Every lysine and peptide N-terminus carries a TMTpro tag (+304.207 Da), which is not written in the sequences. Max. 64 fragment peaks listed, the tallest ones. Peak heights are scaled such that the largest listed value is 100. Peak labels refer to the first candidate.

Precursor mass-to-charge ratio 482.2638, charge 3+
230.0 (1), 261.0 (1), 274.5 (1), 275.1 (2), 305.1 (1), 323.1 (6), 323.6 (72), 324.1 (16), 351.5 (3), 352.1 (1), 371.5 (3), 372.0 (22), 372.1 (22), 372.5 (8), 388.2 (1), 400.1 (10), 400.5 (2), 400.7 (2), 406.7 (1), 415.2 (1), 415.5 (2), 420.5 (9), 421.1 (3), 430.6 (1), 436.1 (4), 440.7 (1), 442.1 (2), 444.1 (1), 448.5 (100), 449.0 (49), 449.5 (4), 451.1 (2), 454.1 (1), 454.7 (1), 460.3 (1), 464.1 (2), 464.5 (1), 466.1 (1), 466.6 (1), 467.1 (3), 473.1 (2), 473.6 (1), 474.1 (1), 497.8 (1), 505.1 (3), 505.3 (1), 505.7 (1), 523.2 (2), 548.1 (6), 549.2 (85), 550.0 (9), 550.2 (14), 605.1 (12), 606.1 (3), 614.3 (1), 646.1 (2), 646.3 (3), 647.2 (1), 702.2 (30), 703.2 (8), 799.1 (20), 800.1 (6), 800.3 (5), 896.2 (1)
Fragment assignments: 605.1 (y4), 702.2 (y5), 351.5 (y5++), 799.1 (y6), 400.1 (y6++), 448.5 (y7++), 505.1 (y8++), 436.1 (b1), 549.2 (b2), 646.3 (b3), 323.6 (b3++), 372.0 (b4++), 420.5 (b5++), 606.1 (y4 13C), 647.2 (b3 13C), 703.2 (y5 13C), 800.1 (y6 13C)
ID: MLPPPPM[Oxidation]WR (98%)
Modified residues: oxidation on M7 | Calculated mass: 1443.7691 Da | Precursor error: +0.3 ppm | Share of listed intensity explained: 66% | Source protein: RNA-binding protein with serine-rich domain 1 (RNPS1, Q15287) | Location: 256-264 | Organism: Homo sapiens | Precursor neutral mass: 1443.770 Da

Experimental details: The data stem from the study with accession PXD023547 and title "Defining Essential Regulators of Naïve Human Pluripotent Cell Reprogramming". The sample was prepared from Homo sapiens. Experimental condition: material: pluripotent stem cell chromatin; extract: anti-PCGF3+5 chromatin immunoprecipitation (RIME). The enzyme used for digestion was trypsin. The fragmentation method was CID, and the measurements were made on Orbitrap Fusion Lumos. Fragment tolerance: 0.5 m/z.